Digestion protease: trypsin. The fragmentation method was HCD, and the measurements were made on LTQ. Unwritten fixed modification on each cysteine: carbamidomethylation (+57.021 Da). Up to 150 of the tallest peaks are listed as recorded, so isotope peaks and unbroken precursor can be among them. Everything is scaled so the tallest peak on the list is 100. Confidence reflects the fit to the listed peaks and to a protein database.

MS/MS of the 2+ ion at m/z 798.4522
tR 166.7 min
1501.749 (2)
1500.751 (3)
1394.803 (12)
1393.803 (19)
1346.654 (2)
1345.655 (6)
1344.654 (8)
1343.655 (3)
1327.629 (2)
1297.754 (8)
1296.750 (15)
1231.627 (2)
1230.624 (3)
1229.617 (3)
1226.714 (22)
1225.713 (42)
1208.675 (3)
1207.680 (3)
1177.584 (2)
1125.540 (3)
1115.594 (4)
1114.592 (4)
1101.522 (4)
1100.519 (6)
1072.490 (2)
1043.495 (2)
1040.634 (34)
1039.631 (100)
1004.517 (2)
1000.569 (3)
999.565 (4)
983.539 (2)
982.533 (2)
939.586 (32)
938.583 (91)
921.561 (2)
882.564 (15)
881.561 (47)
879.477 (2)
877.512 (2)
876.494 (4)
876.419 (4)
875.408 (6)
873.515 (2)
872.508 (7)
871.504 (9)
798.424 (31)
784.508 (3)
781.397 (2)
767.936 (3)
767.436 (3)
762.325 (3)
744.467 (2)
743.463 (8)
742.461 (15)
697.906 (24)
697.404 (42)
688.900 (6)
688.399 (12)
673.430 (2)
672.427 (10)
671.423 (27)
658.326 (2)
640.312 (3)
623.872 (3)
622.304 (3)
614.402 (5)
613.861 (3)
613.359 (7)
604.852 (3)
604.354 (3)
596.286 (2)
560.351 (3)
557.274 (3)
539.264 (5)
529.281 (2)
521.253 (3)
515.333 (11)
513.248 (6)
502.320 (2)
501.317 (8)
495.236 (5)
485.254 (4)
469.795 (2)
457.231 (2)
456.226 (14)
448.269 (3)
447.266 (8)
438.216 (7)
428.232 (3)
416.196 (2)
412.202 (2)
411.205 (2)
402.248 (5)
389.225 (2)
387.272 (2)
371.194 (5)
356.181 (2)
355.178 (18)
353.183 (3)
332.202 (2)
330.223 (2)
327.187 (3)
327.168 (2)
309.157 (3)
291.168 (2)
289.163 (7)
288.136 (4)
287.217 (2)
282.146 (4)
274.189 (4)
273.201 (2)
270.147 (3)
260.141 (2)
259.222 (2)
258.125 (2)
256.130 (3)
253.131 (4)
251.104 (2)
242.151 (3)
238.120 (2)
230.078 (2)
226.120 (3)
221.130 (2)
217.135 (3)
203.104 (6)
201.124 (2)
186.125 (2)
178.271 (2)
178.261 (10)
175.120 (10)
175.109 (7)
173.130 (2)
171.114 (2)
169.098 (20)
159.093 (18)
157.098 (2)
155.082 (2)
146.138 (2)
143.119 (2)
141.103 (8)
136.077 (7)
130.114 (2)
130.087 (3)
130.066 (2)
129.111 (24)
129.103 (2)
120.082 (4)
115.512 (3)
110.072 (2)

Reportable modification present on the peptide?
Modifications to report: none.

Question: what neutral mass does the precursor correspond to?
1594.890 Da, i.e. (m/z − 1.00728) × 2.

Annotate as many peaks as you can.
int GV-CO (129.103); int PA-CO (141.103); int LG-CO (143.119); int GP (155.082); int GV (157.098); imm W (159.093); int PA (169.098); int LG (171.114); a2 (175.109); y1 (175.120); b2 (203.104); int TGP-H2O (238.120); int TGP (256.130); int AW (258.125); int WT-CO (260.141); int TPA (270.147); b3-H2O (282.146); int WT (288.136); y2 (289.163); b4-H2O (353.183); int PAW (355.178); int PAW M+1 (356.181); b4 (371.194); y3 (402.248); int AWTG (416.196); int TPAW (456.226); int TPAW M+1 (457.231); y9++ (469.795); int PAWTG (513.248); y4 (515.333); a5 (529.281); b5-H2O (539.264); b5 (557.274); y11-H2O++ (604.354); y11-H2O++ M+1 (604.852); y11++ (613.359); y11++ M+1 (613.861); y5 (614.402); b6-H2O (640.312); b6 (658.326); y6 (671.423); y6 M+1 (672.427); y6 M+2 (673.430); y13-H2O++ (688.399); y13-H2O++ M+1 (688.900); y13++ (697.404); y13++ M+1 (697.906); y7 (784.508); y8 (881.561); y8 M+1 (882.564); y9-NH3 (921.561); y9 (938.583); y9 M+1 (939.586); y10 (1039.631); y10 M+1 (1040.634); y11 (1225.713); y11 M+1 (1226.714); y12 (1296.750); y12 M+1 (1297.754); y13 (1393.803); y13 M+1 (1394.803)

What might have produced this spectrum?
TTPAWTGPLGVLINR
Confidence: high, 99%

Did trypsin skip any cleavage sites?
None were missed.

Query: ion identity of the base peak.
m/z 1039.631 is y10: the last 10 residues (TGPLGVLINR), charge 1+.

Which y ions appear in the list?
y1, y2, y3, y4, y5, y6, y7, y8, y9, y10, y11, y12 and y13.